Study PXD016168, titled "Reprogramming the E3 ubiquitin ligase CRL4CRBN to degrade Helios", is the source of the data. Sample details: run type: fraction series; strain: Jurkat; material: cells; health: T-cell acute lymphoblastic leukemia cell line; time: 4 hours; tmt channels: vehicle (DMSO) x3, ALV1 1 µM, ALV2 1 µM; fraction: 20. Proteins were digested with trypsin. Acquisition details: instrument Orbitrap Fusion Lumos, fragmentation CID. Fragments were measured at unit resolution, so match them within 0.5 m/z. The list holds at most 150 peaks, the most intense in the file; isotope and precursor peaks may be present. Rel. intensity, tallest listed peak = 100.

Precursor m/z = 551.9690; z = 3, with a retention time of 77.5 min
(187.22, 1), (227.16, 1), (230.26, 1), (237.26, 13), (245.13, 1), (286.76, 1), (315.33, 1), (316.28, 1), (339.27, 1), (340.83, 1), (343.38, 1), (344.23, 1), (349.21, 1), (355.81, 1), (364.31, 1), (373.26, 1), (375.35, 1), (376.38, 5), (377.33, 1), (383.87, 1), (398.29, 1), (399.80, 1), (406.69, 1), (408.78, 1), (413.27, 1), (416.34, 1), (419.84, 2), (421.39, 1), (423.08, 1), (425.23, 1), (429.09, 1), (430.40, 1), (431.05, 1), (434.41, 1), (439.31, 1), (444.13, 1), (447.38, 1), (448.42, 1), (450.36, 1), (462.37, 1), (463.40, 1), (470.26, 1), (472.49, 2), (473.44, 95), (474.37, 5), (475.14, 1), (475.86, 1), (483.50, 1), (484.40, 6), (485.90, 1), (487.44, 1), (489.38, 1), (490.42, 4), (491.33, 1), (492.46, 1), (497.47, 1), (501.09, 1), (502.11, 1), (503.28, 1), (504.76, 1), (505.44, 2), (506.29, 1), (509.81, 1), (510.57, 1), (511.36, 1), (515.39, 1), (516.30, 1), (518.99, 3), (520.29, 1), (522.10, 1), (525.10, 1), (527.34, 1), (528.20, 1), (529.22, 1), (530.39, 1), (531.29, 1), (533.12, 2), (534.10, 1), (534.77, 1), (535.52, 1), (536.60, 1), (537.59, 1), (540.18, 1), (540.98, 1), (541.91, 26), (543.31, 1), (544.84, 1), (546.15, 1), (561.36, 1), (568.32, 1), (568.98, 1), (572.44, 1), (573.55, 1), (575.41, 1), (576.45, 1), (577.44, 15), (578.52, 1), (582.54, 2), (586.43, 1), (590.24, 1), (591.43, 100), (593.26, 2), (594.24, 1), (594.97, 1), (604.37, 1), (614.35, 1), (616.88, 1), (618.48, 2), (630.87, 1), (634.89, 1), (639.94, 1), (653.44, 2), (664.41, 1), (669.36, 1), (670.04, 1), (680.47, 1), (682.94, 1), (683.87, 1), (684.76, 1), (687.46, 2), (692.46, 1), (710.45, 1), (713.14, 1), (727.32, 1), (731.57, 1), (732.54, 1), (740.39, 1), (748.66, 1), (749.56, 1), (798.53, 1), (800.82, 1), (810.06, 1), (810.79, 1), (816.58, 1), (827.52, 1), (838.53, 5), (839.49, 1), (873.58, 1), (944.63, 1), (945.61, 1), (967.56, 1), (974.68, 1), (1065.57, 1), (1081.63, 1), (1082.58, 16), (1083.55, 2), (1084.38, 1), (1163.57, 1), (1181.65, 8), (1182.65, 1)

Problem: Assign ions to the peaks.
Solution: 591.43 b8^2; 473.44 y2; 541.91 b7^2; 1082.58 b7; 237.26 y2^2; 1181.65 b8; 484.40 b6^2; 376.38 y1; 474.37 y2+i; 838.53 b5; 490.42 b2; 533.12 b7-H2O^2; 472.49 b2-H2O; 1083.55 b7+i; 653.44 b3; 1182.65 b8+i; 839.49 b5+i; 491.33 b2+i; 377.33 y1+i

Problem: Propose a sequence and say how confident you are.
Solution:
- (+229.16)-LM(+15.99)YGQEDVPK(+229.16) [99%]

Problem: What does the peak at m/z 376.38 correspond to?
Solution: m/z 376.38, ion y1, the last residue (K), charge 1+.